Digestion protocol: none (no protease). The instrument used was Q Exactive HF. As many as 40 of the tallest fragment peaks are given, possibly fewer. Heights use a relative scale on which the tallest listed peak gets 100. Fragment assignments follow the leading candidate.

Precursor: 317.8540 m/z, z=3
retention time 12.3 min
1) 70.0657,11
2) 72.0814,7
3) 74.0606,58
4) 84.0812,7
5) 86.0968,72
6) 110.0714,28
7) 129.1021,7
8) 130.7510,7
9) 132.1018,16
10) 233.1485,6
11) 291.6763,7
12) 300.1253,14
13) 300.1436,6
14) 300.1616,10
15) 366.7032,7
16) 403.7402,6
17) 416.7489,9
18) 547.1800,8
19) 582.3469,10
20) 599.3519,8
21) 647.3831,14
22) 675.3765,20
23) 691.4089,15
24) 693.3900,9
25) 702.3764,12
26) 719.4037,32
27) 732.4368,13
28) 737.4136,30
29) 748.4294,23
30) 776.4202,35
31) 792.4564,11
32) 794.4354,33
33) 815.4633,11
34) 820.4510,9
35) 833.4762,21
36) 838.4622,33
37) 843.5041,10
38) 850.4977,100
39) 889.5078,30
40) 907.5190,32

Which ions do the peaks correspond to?
70.0657 -> Imm-P | 74.0606 -> a(1) | 86.0968 -> Imm-L/I | 110.0714 -> Imm-H | 132.1018 -> y(1) | 233.1485 -> y(2) | 291.6763 -> b(5)++ | 416.7489 -> y(7)-H2O++ | 582.3469 -> b(5) | 691.4089 -> a(6) | 702.3764 -> b(6)-NH3 | 719.4037 -> b(6) | 792.4564 -> a(7) | 820.4510 -> b(7) | 833.4762 -> y(7)-NH3 | 850.4977 -> y(7)

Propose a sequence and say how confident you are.
TPRARHTL
Certainty: 0.95
Also possible: none found